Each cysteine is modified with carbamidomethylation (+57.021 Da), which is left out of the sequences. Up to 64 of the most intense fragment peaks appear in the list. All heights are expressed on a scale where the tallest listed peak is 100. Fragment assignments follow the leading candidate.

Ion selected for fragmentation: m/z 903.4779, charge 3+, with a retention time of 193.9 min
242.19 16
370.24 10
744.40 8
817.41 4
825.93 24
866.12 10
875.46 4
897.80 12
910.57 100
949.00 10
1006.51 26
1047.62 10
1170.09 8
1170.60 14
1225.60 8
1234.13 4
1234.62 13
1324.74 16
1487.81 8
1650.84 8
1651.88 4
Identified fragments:
| m/z | ion |
|---|---|
| 910.57 | y8 |
| 1047.62 | y9 |
| 1324.74 | y12 |
| 1487.81 | y13 |
| 744.40 | y13 2+ |
| 1650.84 | y14 |
| 825.93 | y14 2+ |
| 875.46 | y15 2+ |
| 949.00 | y16 2+ |
| 1006.51 | y17 2+ |
| 1170.09 | y20 2+ |
| 1234.13 | y21 2+ |
| 242.19 | b2 |
| 370.24 | b3 |
| 817.41 | y14-NH3 2+ |
| 1225.60 | y21-NH3 2+ |
| 897.80 | parent-NH3 3+ |
| 1170.60 | y20 2+ M+1 |
Match: LKQNNVDFVYYGGYHPELGLILR
Estimated probability: 90%
Runners-up: none found
Formula: C127H190N32O34 | Theoretical neutral mass: 2707.4122 Da | Error: -0.1 ppm | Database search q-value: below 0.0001 | Source protein: Branched-chain amino acids ABC transporter-periplasmic leucine binding subunit (livK, Q88NR4) | Species: Pseudomonas putida

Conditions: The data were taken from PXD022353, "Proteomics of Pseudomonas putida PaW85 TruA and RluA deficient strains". Taxon: Pseudomonas putida KT2440. Recorded for this sample: strain: PaW85 (KT2440 isogenic); material: whole cells; genotype: wild type; medium: M9 glucose + casamino acids; time: mid-log phase. Peptides were generated by digestion with trypsin. These spectra were measured on LTQ Orbitrap XL.